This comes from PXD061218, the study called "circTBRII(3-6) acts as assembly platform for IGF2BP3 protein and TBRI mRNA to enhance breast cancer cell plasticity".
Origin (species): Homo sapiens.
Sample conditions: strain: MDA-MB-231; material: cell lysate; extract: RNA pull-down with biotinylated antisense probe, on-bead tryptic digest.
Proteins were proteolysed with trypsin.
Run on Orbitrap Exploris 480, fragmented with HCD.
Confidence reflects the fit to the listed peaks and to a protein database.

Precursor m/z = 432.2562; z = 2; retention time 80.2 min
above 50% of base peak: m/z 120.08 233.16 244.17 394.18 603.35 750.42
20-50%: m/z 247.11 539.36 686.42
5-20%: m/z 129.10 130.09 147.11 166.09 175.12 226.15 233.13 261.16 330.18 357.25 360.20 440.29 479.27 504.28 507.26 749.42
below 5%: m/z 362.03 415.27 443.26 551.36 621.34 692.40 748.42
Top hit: IFVM[Oxidation]IPK
Assignment confidence: confident, 99%
Runners-up: none found
Chemical formula: C42H70N8O9S
Calculated monoisotopic mass: 862.4986 Da
Backbone bonds with an ion: 6 of 6
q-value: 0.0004
From protein: RNA-binding protein 45 (RBM45, Q8IUH3)
Residues: 123-129
Taxon: Homo sapiens
Residues whose order the peaks leave open: none
Peak identities:
- y1 +K, 147.11
- y2 +P, 244.17
- y3 +I, 357.25
- y4 +M[Oxidation], 504.28
- y5 +V, 603.35
- y6 +F, 750.42
- b2 +IF, 261.16
- b4 +VM[Oxidation], 507.26
- y1-H2O, 129.10
- y1-NH3, 130.09
- y2-H2O, 226.15
- y4-CH4SO, 440.29
- y5-CH4SO, 539.36
- y6-CH4SO, 686.42
- b4-CH4SO, 443.26
- a2, 233.16
- a4, 479.27
- internal VM[Oxidation], 247.11
- internal VM[Oxidation]I, 360.20
- internal FVM[Oxidation], 394.18
- F immonium, 120.08